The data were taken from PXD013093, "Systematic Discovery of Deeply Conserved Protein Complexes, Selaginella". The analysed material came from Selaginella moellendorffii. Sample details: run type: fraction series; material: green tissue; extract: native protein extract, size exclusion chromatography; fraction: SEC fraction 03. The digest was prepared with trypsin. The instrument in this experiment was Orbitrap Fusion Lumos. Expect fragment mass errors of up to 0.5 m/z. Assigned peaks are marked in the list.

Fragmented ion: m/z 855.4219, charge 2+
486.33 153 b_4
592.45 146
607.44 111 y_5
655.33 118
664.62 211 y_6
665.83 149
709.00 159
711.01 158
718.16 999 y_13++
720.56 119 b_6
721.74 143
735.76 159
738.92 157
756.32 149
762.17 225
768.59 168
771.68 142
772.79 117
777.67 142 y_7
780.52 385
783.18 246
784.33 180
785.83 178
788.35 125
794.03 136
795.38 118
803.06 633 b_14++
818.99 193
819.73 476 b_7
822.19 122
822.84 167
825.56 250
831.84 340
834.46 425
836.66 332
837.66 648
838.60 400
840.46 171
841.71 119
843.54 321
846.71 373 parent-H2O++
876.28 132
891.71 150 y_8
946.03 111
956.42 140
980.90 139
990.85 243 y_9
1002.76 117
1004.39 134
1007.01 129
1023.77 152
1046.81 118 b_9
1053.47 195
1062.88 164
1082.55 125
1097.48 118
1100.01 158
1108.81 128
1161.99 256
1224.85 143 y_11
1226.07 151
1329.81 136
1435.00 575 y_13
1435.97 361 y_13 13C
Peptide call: FQPLSFVNLGKEDES
Confidence in the match: 99%
Other contenders: n/a
PTMs: none
Chemical formula: C77H116N18O26
Share of listed intensity explained: 34%
Backbone bonds with an ion: 8 of 14
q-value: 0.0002
Residues the ladder does not order: F1-Q2, P3-L4, S5-F6, K11-E14